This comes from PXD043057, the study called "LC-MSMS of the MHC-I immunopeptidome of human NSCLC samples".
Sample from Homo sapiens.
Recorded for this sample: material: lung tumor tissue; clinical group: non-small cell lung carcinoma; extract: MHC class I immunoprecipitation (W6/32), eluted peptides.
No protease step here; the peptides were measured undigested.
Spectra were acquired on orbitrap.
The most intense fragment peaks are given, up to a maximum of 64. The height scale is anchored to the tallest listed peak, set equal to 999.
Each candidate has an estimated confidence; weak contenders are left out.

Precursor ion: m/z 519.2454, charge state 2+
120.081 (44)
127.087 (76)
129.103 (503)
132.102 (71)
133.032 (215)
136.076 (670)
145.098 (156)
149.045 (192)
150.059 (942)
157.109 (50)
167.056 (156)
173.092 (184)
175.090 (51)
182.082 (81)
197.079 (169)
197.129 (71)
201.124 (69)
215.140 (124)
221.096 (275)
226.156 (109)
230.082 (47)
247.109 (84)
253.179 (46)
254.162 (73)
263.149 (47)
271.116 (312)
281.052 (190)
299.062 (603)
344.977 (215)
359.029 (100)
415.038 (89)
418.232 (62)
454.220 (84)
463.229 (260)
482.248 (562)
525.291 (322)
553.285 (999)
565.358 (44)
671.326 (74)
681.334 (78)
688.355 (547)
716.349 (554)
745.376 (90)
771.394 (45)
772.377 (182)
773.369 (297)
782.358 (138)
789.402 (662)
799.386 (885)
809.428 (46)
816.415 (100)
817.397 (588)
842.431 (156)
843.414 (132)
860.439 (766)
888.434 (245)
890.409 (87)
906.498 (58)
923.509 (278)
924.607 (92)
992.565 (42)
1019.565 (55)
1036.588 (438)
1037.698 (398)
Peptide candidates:
1) RPNNAYTAM | 99%
Elemental formula: C43H68N14O14S | Error: +0.2 ppm | Intensity explained: 53% | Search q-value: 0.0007 | Source protein: YTH domain-containing family protein 2 (YTHDF2, Q9Y5A9) | Location: 43-51 | Taxon: Homo sapiens
Labelled peaks: 553.29 [b5+], 150.06 [y1+], 799.39 [b7-H2O+], 860.44 [a8+], 136.08 [imm Y], 789.40 [a7+], 817.40 [b7+], 482.25 [b4+], 716.35 [b6+], 688.36 [a6+], 525.29 [a5+], 221.10 [y2+], 888.43 [b8+], 254.16 [b2+]